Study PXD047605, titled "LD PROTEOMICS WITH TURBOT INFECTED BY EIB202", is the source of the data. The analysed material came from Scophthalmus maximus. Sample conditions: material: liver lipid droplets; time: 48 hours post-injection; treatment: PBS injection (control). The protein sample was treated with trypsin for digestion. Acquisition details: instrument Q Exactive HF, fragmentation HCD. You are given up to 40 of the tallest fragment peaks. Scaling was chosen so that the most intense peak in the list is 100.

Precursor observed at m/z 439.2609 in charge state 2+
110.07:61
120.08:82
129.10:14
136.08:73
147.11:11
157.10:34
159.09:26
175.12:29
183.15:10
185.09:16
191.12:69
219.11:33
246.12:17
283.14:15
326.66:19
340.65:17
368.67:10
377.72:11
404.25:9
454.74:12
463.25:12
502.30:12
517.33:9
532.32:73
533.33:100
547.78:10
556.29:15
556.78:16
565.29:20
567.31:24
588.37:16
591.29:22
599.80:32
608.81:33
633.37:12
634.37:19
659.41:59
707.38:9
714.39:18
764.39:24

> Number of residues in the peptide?
Length: 9 residues.

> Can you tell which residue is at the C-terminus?
Lysine, symbol K.

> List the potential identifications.
AFAALVASK
Reliability: very strong
Other contenders: nothing close

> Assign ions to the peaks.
{"120.08": "Imm-F", "129.10": "y1-H2O", "147.11": "y1", "191.12": "a2", "219.11": "b2", "404.25": "y4", "517.33": "y5", "588.37": "y6", "659.41": "y7"}

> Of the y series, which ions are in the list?
y1, y4, y5, y6 and y7.

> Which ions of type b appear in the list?
b2.

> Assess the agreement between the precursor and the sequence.
Theoretical m/z 439.2607; mass error +0.4 ppm.

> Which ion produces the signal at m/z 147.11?
m/z 147.11 = y1; the last residue (K), charge 1+.